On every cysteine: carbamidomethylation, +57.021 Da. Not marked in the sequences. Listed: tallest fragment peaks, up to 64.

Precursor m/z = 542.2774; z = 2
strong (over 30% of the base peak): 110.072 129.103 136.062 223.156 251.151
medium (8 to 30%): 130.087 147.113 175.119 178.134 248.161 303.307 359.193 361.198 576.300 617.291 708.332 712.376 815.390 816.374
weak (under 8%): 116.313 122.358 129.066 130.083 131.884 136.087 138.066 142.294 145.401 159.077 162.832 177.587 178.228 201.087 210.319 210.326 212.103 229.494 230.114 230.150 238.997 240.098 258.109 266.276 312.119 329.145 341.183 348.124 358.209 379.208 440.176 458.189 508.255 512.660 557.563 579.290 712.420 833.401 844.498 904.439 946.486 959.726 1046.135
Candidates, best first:
1. HLQEAEQTK, probability 0.99
Mods: none | Calculated mass: 1082.5356 Da | Precursor error: +4.3 ppm | Matched intensity: 65% | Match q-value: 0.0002 | Species: Mus musculus | Precursor neutral mass: 1082.540 Da | Stretches of unproven order: none
Explained peaks: 110.072 = imm(H) | 223.156 = a2 | 251.151 = b2 | 129.103 = y1-H2O | 147.113 = y1 | 130.087 = y1-NH3 | 361.198 = b3-H2O | 248.161 = y2 | 816.374 = y7-NH3 | 359.193 = y3-NH3 | 708.332 = b6 | 815.390 = y7-H2O | 576.300 = y5 | 946.486 = y8 | 833.401 = y7 | 258.109 = QE internal | 329.145 = QEA internal | 240.098 = QE-H2O internal | 579.290 = b5 | 358.209 = y3-H2O | 212.103 = QT-H2O internal | 201.087 = EA internal | 508.255 = b4 | 230.114 = QT internal | 230.150 = y2-H2O | 379.208 = b3 | 458.189 = QEAE internal

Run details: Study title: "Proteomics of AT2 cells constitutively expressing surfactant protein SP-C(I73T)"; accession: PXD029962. Sample species: Mus musculus. Sample details: strain: C57BL/6J; material: isolated lung alveolar type 2 cells; genotype: Sftpc I73T knock-in with Emc3 deletion in AT2 cells (I73T/CreERT;Emc3 flox/flox). The sample was digested using trypsin. Instrument = Q Exactive HF; fragmentation = HCD.